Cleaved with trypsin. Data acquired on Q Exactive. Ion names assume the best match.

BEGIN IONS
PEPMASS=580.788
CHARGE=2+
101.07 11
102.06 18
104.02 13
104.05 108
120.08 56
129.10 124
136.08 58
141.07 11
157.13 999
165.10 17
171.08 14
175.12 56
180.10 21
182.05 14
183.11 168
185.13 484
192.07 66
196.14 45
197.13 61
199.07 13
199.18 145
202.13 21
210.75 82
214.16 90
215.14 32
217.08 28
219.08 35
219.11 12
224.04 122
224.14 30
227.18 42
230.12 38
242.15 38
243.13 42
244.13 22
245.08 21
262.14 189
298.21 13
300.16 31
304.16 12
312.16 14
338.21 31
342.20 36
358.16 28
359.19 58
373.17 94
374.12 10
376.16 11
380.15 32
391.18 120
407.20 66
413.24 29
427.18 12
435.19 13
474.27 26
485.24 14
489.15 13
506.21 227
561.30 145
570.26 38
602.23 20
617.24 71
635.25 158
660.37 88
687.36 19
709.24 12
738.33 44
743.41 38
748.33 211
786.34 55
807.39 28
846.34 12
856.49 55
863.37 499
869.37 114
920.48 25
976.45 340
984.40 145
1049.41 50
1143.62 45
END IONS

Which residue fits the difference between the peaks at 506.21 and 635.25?
gap=129.04; residue=glutamate (E); residue mass=129.04

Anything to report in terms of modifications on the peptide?
Yes, it carries deamidation on N7.

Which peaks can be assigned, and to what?
262.14 is y2, 391.18 is y3, 506.21 is y4, 635.25 is y5, 748.33 is y6, 863.37 is y7, 976.45 is y8, 185.13 is b2, 298.21 is b3, 413.24 is b4, 129.10 is y1-H2O, 244.13 is y2-H2O, 373.17 is y3-H2O, 617.24 is y5-H2O, 846.34 is y7-NH3, 157.13 is a2, 199.18 is internal-LI-CO, 215.14 is internal-IE-CO, 217.08 is internal-EN[Deamidated]-CO, 227.18 is internal-LI, 243.13 is internal-IE, 245.08 is internal-EN[Deamidated], 342.20 is internal-LID, 358.16 is internal-DIE, 374.12 is internal-EN[Deamidated]E, 489.15 is internal-EN[Deamidated]ED, 102.06 is immonium E

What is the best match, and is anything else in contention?
ALIDIEN[Deamidated]EDK
Confidence: 0.99

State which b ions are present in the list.
b2, b3 and b4.